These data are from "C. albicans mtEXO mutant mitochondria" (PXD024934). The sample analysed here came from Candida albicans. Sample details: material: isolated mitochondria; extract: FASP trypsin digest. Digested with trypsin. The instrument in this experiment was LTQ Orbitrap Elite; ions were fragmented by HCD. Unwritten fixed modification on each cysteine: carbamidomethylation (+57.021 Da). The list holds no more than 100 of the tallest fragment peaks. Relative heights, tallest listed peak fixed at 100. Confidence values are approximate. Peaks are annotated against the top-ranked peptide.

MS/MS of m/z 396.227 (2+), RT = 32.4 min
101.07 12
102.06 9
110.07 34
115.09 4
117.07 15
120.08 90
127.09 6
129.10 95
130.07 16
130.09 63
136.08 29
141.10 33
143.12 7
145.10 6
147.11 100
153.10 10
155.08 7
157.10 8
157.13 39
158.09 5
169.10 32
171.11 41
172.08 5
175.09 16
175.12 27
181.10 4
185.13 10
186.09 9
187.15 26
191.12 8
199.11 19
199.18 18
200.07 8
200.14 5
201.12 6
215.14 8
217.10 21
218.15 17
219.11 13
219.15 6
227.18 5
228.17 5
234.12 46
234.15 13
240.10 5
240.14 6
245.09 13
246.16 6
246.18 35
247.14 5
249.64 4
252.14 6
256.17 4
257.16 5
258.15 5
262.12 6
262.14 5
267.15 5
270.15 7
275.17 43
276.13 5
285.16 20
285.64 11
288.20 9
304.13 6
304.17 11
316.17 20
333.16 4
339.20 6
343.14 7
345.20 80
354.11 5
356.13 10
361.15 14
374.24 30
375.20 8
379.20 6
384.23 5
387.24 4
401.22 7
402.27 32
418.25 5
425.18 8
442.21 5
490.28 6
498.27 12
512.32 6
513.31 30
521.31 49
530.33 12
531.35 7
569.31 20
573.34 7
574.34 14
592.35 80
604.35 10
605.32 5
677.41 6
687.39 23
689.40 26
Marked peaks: y1 147.11 | y2 246.18 | y4 402.27 | y5 530.33 | y6 677.41 | y6^2 339.20 | b2 262.12 | y1-H2O 129.10 | y1-NH3 130.09 | y2-H2O 228.17 | y5-NH3 513.31 | b2-NH3 245.09 | a2 234.12 | int GVV 256.17 | int QGV 285.16 | int FQG 333.16 | int QGVV 384.23 | imm(Q) 101.07 | imm(F) 120.08
Best candidate: NFQGVVK (0.90)
Calculated mass: 790.4337 Da | Share of listed intensity explained: 33% | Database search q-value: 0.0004 | From protein: Pho91p (PHO91, Q59VZ6) | Residues the ladder does not order: G4-V5
Probable second peptide in the scan: TPAFVGAK, charge 2, m/z 395.73; its peaks: b2 199.11 | y2 218.15 | b3 270.15 | y3 275.17 | y4 374.24 | y5 521.31 | y6 592.35 | y7 689.40